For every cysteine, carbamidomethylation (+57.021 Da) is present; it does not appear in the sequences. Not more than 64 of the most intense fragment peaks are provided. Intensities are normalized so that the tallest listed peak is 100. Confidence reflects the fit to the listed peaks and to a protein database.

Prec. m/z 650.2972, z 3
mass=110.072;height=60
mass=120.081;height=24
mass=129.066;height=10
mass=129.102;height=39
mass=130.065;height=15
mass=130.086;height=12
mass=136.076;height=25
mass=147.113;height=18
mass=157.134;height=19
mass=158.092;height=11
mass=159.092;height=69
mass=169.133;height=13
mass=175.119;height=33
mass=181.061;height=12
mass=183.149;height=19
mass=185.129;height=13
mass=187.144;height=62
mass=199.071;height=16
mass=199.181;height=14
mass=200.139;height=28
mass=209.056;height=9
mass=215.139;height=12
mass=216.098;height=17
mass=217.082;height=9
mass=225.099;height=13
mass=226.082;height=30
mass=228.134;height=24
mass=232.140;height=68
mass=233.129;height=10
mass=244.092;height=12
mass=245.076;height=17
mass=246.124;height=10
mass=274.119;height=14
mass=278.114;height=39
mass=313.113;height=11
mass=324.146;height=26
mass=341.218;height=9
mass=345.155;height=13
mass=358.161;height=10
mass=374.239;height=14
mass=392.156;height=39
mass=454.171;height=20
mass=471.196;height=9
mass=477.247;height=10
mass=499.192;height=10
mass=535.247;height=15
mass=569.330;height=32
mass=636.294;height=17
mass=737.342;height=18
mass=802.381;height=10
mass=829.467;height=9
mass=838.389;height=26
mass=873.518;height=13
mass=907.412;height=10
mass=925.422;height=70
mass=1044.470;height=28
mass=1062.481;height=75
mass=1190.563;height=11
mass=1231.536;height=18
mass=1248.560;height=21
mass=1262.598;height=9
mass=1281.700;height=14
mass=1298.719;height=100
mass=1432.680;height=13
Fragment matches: immonium H = 110.07; internal-AL-CO = 157.13; y1-NH3 = 158.09; immonium W = 159.09; y1 = 175.12; internal-AL = 185.13; a2 = 216.10; internal-HS = 225.10; b2-H2O = 226.08; y2 = 232.14; b2 = 244.09; internal-SW-CO = 246.12; internal-SW = 274.12; b3-H2O = 313.11; internal-WH = 324.15; internal-SWA = 345.16; b4-H2O = 499.19; y5 = 535.25; y6 = 636.29; y7 = 737.34; y8 = 838.39; y9-H2O = 907.41; y9 = 925.42; y10-H2O = 1044.47; y10 = 1062.48; y11-NH3 = 1231.54; y11 = 1248.56; y13 = 1432.68
Best candidate: ENSWALWHSTTTTSDGR [99%]
Mods: none
Calculated monoisotopic mass: 1947.8711 Da
Error: -0.7 ppm
Bond coverage: 11 of 16
Protein: 5-hydroxyisourate hydrolase (LOC118279254, A0A2H1VGT7)
Protein positions: 31-47
Stretches of unproven order: E1-N2, S3-W4, A5-L6, T13-D15

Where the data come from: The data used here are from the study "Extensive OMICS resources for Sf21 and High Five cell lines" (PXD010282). The study's record names Spodoptera frugiperda and Trichoplusia ni. Recorded for this sample: strain: Sf21; material: cells; extract: tryptic peptides, high pH reversed-phase prefractionated; method: MaxQuant Andromeda peak list, HCD FTMS. The sample was digested using trypsin. The software merged each recognised isotope cluster into one peak at charge 1.